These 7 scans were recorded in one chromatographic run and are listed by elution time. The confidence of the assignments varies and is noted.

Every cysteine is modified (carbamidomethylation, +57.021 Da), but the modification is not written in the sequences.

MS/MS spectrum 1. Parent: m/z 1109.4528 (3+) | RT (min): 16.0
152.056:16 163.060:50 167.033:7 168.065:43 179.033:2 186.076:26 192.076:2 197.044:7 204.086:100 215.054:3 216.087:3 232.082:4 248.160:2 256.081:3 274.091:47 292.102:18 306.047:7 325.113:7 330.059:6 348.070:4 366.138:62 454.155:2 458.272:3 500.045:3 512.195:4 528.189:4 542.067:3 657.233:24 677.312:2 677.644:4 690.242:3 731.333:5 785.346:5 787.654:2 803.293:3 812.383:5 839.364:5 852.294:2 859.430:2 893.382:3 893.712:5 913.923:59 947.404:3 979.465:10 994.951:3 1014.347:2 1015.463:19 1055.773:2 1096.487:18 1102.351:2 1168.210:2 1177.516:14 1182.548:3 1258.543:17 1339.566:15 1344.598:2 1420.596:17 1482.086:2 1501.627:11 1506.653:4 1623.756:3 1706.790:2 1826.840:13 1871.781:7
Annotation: none made
Rank 1: no confident match

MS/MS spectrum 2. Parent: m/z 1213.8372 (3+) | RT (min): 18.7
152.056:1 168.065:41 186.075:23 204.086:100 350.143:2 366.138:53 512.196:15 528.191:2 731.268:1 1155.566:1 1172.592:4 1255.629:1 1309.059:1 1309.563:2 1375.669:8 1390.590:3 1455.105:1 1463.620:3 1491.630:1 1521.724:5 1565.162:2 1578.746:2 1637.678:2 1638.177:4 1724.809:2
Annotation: none made
Rank 1: no reliable match

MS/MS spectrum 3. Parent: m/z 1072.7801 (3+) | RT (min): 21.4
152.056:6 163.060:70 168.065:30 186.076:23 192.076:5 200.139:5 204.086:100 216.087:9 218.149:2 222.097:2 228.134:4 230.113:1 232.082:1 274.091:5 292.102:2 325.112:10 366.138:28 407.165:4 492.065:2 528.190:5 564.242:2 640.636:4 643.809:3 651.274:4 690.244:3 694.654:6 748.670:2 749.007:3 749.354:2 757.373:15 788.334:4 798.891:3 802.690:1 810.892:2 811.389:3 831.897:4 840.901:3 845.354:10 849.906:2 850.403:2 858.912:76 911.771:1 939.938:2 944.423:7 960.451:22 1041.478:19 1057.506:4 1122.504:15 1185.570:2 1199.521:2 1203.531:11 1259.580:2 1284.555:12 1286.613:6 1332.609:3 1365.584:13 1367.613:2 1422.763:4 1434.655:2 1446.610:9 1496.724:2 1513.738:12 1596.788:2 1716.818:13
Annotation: 218.149 (y2 +AK), 564.242 (y5 +GCE), 651.274 (y6 +S), 788.334 (y7 +H), 845.354 (y8 +G), 944.423 (y9 +V), 1057.506 (y10 +I), 1185.570 (y11 +Q), 1286.613 (y12 +T), 643.809 (y12++), 228.134 (b2 +NI), 200.139 (a2), 168.065 (HexNAc-2H2O), 186.076 (HexNAc-H2O), 204.086 (HexNAc), 366.138 (HexHexNAc), 528.190 (Hex2HexNAc), 640.636 (Y2+++), 694.654 (Y3+++), 748.670 (Y4+++), 757.373 (Y0++), 802.690 (Y5+++), 858.912 (Y1++), 960.451 (Y2++), 1041.478 (Y3++), 1122.504 (Y4++), 1203.531 (Y5++), 1513.738 (Y0), 1716.818 (Y1), 230.113 (internal TQ), 749.007 (Y4+++ isotope)
Rank 1: NITQIVGHSGCEAK with an N-glycan of about 1703 Da, composition not settled, probable

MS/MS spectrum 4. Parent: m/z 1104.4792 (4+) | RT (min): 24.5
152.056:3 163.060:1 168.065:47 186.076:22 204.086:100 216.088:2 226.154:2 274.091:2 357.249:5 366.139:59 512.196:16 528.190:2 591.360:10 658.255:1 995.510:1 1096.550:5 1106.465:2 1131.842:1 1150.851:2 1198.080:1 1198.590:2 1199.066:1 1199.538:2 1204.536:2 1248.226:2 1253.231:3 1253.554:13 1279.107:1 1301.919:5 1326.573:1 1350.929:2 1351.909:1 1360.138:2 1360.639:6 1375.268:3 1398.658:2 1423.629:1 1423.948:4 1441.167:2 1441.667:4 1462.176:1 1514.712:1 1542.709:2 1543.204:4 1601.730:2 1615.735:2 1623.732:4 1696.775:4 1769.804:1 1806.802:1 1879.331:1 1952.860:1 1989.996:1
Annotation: none made
Rank 1: unknown

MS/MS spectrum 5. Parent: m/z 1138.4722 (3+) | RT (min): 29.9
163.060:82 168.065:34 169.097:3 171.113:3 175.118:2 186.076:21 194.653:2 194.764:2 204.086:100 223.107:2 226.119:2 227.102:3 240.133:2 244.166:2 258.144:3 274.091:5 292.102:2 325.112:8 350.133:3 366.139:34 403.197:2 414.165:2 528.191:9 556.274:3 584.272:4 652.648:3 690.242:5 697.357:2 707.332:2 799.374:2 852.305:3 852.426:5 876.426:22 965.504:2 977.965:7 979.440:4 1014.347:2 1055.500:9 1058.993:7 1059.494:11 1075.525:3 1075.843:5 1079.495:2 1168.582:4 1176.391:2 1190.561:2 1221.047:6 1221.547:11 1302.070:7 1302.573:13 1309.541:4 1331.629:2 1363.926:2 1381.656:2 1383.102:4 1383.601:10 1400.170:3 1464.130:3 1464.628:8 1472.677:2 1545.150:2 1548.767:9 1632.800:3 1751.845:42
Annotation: 852.426 (y8), 965.504 (y9 +I), 171.113 (b2 +GI), 258.144 (b3 +S), 584.272 (b5 +YY), 697.357 (b6 +I), 707.332 (y6-NH3), 556.274 (y10-NH3++), 240.133 (b3-H2O), 403.197 (b4-H2O), 168.065 (HexNAc-2H2O), 186.076 (HexNAc-H2O), 204.086 (HexNAc), 366.139 (HexHexNAc), 528.191 (Hex2HexNAc), 876.426 (Y1++), 977.965 (Y2++), 1058.993 (Y3++), 1221.047 (Y5++), 1548.767 (Y0), 1751.845 (Y1), 414.165 (internal SYY), 1059.494 (Y3++ isotope), 1221.547 (Y5++ isotope)
Rank 1: GISYYIGAQSNFTK with an N-glycan of about 1865 Da, composition not settled, probable

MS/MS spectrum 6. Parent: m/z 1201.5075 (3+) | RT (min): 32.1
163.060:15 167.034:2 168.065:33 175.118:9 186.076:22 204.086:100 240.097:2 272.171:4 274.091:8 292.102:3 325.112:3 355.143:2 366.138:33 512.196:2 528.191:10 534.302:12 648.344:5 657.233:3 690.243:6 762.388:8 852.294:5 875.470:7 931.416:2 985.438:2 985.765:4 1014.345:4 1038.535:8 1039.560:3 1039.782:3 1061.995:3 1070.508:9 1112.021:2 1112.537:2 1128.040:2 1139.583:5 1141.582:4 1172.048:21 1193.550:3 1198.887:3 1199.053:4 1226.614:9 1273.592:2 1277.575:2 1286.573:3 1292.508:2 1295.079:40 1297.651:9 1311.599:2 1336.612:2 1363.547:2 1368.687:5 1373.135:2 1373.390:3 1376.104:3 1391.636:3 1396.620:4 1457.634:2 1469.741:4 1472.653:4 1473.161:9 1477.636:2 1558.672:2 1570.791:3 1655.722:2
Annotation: 175.118 (y1 +R), 534.302 (y4 +PYV), 648.344 (y5 +N), 762.388 (y6 +N), 875.470 (y7 +L), 1038.535 (y8 +Y), 1139.583 (y9 +T), 1226.614 (y10 +S), 1297.651 (y11 +A), 1368.687 (y12 +A), 1469.741 (y13 +T), 1570.791 (y14 +T), 1070.508 (y19++), 1061.995 (y19-NH3++), 168.065 (HexNAc-2H2O), 186.076 (HexNAc-H2O), 204.086 (HexNAc), 366.138 (HexHexNAc), 528.191 (Hex2HexNAc), 931.416 (Y2+++), 985.438 (Y3+++), 1193.550 (Y0++), 1295.079 (Y1++), 1396.620 (Y2++), 1477.636 (Y3++), 1558.672 (Y4++), 355.143 (internal PPC), 985.765 (Y3+++ isotope)
Rank 1: MDPPCTNTTAASTYLNNPYVR plus an N-glycan near 1216 Da; its composition is open, probable

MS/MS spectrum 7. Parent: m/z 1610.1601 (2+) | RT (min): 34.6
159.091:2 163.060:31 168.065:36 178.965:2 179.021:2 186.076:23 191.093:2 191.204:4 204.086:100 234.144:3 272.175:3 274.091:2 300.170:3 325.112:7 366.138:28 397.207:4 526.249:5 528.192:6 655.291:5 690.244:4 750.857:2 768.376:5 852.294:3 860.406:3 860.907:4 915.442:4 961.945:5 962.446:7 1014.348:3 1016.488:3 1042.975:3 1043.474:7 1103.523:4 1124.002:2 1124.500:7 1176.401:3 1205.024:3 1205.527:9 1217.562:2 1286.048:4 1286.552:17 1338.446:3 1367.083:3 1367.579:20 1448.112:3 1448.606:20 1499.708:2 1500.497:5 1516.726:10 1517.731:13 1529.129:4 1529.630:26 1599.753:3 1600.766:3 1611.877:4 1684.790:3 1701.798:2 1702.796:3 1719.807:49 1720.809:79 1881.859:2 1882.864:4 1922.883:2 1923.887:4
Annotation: 234.144 (y2 +SK), 397.207 (y3 +Y), 526.249 (y4 +E), 655.291 (y5 +E), 768.376 (y6 +L), 915.442 (y7 +F), 1016.488 (y8 +T), 1103.523 (y9 +S), 1217.562 (y10 +N), 300.170 (b2 +LW), 272.175 (a2), 168.065 (HexNAc-2H2O), 186.076 (HexNAc-H2O), 204.086 (HexNAc), 366.138 (HexHexNAc), 528.192 (Hex2HexNAc), 860.406 (Y1++), 961.945 (Y2++), 1042.975 (Y3++), 1124.002 (Y4++), 1205.024 (Y5++), 1516.726 (Y0), 1719.807 (Y1), 1922.883 (Y2), 159.091 (immonium W), 860.907 (Y1++ isotope), 962.446 (Y2++ isotope), 1517.731 (Y0 isotope), 1720.809 (Y1 isotope), 1923.887 (Y2 isotope)
Rank 1: LWNSTFLEEYSK, glycosylated (about 1703 Da of glycan, composition uncertain), probable

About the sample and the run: Tissue samples come in paired C and N pieces from nine donors (G2–G10), possibly cancer and adjacent normal tissue. Plasma and RB samples were processed in triplicate with additional pretreatment variants (SMSC, RPR). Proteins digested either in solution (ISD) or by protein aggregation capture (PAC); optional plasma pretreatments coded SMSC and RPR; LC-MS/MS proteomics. The digestion used trypsin. Fragmentation used: HCD.